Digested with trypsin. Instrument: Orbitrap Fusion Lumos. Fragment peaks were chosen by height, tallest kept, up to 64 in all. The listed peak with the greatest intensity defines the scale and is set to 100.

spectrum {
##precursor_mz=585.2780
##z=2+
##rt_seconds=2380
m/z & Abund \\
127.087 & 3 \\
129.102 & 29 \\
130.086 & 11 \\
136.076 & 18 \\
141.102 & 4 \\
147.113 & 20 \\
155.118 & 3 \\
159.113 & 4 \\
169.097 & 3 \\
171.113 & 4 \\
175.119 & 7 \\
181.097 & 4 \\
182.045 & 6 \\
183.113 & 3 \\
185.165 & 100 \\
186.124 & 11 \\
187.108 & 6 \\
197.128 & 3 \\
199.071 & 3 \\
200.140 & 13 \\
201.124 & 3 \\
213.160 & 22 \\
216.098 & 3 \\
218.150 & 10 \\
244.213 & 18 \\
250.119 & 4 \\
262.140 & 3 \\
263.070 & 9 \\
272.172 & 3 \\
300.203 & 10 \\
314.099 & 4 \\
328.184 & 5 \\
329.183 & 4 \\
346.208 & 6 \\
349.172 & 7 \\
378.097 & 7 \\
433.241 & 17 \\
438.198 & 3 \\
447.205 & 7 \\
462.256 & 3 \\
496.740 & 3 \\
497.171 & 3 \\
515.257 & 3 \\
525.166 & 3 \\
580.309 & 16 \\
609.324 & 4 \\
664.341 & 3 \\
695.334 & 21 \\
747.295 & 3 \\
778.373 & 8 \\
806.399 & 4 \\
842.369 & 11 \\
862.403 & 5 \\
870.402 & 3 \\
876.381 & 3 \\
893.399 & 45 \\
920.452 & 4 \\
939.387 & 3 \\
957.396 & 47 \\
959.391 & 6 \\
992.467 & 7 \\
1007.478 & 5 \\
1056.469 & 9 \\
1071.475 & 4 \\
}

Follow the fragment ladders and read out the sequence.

Precursor at m/z 585.2780 and 2+, hence neutral mass 1168.541 Da.

The y ladder begins at 19.018 (water plus a proton) and is read from the C-terminus:
y1 147.113: +128.095 = K
y2 218.150: +71.037 = A
y3 346.208: +128.058 = Q
y4 433.241: +87.033 = S
y5 580.309: +147.068 = F
y6 695.334: +115.025 = D
y7 842.369: +147.035 = M(+15.99)
y8 957.396: +115.027 = D
y9 1056.469: +99.073 = V
The last y ion falls 113.08 short of MH+, which corresponds to L/I

For the b series, read from the N-terminus and start from a proton (1.007):
b2 213.160: +212.153 = possibly L/I + V
b3 328.184: +115.024 = D

So the match is LVDM[Oxidation]DFSQAK, and its mass works out to 1168.543 Da. Telling L from I takes more than these masses.

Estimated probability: 99%
Ion assignments: 147.113 y1, 218.150 y2, 346.208 y3, 433.241 y4, 580.309 y5, 695.334 y6, 842.369 y7, 957.396 y8, 1056.469 y9, 213.160 b2, 328.184 b3, 129.102 y1-H2O, 130.086 y1-NH3, 200.140 y2-H2O, 201.124 y2-NH3, 329.183 y3-NH3, 778.373 y7-CH4SO, 893.399 y8-CH4SO, 939.387 y8-H2O, 992.467 y9-CH4SO, 185.165 a2, 216.098 int(SQ), 263.070 int(DM[Oxidation]), 378.097 int(DM[Oxidation]D), 497.171 int(M[Oxidation]DFS), 525.166 int(DM[Oxidation]DF)